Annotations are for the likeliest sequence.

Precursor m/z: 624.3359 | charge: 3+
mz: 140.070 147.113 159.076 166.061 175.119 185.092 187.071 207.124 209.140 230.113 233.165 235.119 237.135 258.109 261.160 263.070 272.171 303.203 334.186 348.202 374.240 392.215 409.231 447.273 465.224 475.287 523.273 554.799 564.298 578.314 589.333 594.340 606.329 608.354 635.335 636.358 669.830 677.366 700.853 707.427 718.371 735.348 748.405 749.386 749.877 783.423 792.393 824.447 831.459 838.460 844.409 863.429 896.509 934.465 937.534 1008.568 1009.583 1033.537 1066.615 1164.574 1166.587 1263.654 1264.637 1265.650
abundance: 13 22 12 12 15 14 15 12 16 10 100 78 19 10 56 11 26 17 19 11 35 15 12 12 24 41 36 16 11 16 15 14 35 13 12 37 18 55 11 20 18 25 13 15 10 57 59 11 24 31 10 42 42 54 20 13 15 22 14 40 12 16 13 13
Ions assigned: none
Possible identities: unknown

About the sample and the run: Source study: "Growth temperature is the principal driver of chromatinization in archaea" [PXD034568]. Anaerobic 10-day cultures pelleted; PreOmics iST kit lysis, sonication, Trypsin/LysC digestion; 100 µg loaded. Label-free DDA on Q Exactive with nano- or micro-flow C18 LC, positive mode, HCD top-12/top-10. Sample details: organism: Methanomassiliicoccus luminyensis; strain: DSM 25720; material: cells; extract: whole cell extract; time: 10 days growth. Protease used: trypsin. Mass spectrometer: Q Exactive. Fragmentation method: HCD.